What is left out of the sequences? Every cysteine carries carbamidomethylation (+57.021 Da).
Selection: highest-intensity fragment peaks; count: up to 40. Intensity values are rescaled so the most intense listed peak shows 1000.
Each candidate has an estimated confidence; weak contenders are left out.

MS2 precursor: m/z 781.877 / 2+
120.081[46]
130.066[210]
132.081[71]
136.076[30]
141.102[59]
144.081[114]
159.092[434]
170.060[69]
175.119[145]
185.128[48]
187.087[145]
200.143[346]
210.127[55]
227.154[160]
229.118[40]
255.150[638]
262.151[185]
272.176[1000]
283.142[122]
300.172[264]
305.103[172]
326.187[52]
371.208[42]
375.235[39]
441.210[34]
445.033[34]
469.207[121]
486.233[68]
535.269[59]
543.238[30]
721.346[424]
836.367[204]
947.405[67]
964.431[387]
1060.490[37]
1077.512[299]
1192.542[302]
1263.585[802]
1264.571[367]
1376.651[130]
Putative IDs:
#1 WLADIQDWCISR, 99%
Theoretical neutral mass: 1561.7347 Da | Matched intensity: 63% | Species: Sordaria macrospora | Neutral mass: 1561.739 Da | Order not fixed by the main ion series: none
Explained peaks: imm W 159.09, y1 175.12, internal-LA 185.13, internal-DI 229.12, y2 262.15, a2 272.18, b2 300.17, b3 371.21, y3 375.24, b4 486.23, y4 535.27, y5 721.35, y6 836.37, y7-NH3 947.41, y7 964.43, y8-NH3 1060.49, y8 1077.51, y9 1192.54, y10 1263.59, y11 1376.65

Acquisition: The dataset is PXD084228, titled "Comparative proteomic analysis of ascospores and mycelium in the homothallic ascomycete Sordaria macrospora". The biological material was derived from Sordaria macrospora. Recorded for this sample: genotype: wild type; medium: SWG medium. The proteins were cleaved with trypsin. The instrument was Q Exactive HF, and the fragmentation method was HCD.